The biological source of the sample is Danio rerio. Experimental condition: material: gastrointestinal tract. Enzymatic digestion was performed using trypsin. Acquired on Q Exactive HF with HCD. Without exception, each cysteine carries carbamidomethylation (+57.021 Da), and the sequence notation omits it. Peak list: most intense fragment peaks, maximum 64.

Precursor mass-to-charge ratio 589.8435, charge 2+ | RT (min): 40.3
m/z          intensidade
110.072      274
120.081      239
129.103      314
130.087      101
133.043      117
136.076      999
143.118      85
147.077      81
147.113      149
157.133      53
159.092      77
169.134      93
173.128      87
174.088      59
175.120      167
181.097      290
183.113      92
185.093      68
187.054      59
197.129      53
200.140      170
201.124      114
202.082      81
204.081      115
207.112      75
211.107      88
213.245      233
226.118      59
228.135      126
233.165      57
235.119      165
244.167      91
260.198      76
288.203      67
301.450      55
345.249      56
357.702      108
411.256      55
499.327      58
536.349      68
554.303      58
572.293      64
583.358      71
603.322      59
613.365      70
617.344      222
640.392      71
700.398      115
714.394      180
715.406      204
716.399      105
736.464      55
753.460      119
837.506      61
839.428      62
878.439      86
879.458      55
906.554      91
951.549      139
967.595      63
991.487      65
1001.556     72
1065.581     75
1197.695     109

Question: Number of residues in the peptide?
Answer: It contains 10 residues.

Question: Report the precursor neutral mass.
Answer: Mass (neutral) 1177.672 Da, computed as (m/z − 1.00728) × 2.

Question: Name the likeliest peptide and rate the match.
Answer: LNNTTVLYLK - 0.99

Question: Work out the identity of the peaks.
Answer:
y1-H2O 129.103
y1-NH3 130.087
Imm-Y 136.076
y1 147.113
a2 200.140
b2-NH3 211.107
b2 228.135
y2 260.198
y4 536.349
y6 736.464
y7 837.506
y8 951.549
y9 1065.581

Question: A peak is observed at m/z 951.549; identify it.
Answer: The identity of the m/z 951.549 peak is y8: the last 8 residues (NTTVLYLK), charge 1+.